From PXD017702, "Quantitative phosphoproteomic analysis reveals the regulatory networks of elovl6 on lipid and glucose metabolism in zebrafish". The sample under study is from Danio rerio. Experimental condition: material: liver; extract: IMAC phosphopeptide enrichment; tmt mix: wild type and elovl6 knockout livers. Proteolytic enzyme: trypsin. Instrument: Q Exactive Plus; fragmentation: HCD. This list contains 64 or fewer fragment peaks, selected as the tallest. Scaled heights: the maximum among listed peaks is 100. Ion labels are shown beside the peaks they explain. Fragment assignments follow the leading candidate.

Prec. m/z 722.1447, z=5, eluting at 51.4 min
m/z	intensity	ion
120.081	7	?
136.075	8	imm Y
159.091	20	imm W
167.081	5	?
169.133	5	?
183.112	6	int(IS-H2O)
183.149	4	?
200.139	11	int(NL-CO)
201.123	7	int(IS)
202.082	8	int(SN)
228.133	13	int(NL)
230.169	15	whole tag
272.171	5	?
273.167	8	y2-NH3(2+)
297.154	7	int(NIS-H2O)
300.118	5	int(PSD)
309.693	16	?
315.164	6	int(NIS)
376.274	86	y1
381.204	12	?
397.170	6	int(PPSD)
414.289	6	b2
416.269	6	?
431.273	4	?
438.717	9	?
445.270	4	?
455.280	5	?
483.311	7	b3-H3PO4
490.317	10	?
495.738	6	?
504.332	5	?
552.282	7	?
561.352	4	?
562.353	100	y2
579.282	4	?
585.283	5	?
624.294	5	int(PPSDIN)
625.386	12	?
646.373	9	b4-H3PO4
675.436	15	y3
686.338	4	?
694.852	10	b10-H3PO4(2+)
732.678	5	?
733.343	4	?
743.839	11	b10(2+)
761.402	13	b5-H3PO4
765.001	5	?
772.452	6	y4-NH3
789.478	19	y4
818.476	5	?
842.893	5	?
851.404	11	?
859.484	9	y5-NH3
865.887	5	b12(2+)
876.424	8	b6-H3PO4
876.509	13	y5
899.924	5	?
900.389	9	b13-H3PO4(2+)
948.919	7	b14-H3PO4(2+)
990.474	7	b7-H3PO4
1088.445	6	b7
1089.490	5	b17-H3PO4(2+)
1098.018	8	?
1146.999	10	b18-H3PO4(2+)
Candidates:
1) (tmt)-ALS(ph)YDDNLERPM(ox)S(ph)PPPSDINISNLWK(tmt) (very high)
Formula: C147[13C]8H244N36[15N]2O54P2S | Precursor mass error: -1.4 ppm | Share of listed intensity explained: 72% | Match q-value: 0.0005 | Observed mass: 3605.687 Da | Order not fixed by the main ion series: A1-L2, S3-N7, L8-R10, P11-M12, S13-I21